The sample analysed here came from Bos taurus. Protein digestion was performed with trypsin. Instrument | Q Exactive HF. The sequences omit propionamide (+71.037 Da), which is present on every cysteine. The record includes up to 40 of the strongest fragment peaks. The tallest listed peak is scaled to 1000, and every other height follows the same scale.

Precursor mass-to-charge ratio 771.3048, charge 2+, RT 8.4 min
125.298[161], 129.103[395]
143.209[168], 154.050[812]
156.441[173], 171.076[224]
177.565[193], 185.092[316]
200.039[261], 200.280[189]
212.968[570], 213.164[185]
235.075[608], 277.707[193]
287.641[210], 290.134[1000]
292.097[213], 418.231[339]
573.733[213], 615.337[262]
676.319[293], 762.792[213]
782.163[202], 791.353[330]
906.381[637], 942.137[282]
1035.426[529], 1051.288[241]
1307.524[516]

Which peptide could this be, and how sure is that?
SM[Oxidation]GSQEDDSGNKPSS
Match confidence: almost certain

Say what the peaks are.
* 171.076 = b2-64
* 185.092 = int PS
* 235.075 = b2
* 290.134 = y3
* 292.097 = b3
* 418.231 = y4
* 573.733 = y11-17(2+)
* 676.319 = y7
* 762.792 = parent-17(2+)
* 791.353 = y8
* 906.381 = y9
* 1035.426 = y10
* 1307.524 = y13

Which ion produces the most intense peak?
The m/z 290.134 peak is y3, meaning the last 3 residues (PSS), charge 1+.

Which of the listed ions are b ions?
b2 and b3.

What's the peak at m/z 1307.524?
Assignment for m/z 1307.524: y13, i.e. the last 13 residues (GSQEDDSGNKPSS), charge 1+.

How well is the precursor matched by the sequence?
The calculated m/z is 771.3046, so the error is +0.2 ppm.